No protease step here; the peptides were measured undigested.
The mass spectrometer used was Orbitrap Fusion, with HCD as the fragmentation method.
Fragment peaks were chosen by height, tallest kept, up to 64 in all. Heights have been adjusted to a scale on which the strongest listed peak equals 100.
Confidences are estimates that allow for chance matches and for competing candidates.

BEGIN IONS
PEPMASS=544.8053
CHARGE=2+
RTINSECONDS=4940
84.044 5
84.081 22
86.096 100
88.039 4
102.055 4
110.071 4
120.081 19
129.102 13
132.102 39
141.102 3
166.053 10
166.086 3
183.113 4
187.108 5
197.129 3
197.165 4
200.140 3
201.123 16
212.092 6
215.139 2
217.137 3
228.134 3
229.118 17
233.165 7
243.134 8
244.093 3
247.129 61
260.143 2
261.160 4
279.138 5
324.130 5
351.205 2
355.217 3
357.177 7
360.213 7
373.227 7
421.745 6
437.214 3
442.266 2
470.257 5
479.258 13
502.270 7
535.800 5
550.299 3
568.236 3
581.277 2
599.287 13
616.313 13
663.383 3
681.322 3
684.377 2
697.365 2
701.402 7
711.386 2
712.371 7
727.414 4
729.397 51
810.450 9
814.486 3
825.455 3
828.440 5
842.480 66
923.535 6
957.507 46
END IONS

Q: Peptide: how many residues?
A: Length: 9 residues.

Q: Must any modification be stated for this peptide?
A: No, there is none to report.

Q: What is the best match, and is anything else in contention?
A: KMLENIIDL 0.99

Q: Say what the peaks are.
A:
m/z 84.044: imm(E-H2O)
m/z 84.081: imm(K-NH3)
m/z 86.096: imm(L/I)
m/z 88.039: imm(D)
m/z 102.055: imm(E)
m/z 132.102: y_1+
m/z 200.140: int NI-CO
m/z 215.139: int LE-CO
m/z 228.134: int NI
m/z 229.118: y_2-H2O+
m/z 243.134: int LE
m/z 244.093: int EN
m/z 247.129: y_2+
m/z 260.143: b_2+
m/z 355.217: b_3-H2O+
m/z 357.177: int LEN
m/z 360.213: y_3+
m/z 373.227: b_3+
m/z 421.745: b_7++
m/z 470.257: b_8-H2O++
m/z 479.258: b_8++
m/z 502.270: b_4+
m/z 535.800: p-H2O++
m/z 599.287: b_5-NH3+
m/z 616.313: b_5+
m/z 701.402: a_6+
m/z 711.386: b_6-H2O+
m/z 712.371: b_6-NH3+
m/z 729.397: b_6+
m/z 814.486: a_7+
m/z 825.455: b_7-NH3+
m/z 842.480: b_7+
m/z 957.507: b_8+

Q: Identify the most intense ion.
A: At m/z 86.096 the ion is imm(L/I), which denotes the immonium ion of leucine or isoleucine.

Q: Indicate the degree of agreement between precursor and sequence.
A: The error is +1.2 ppm, given a calculated m/z of 544.8046.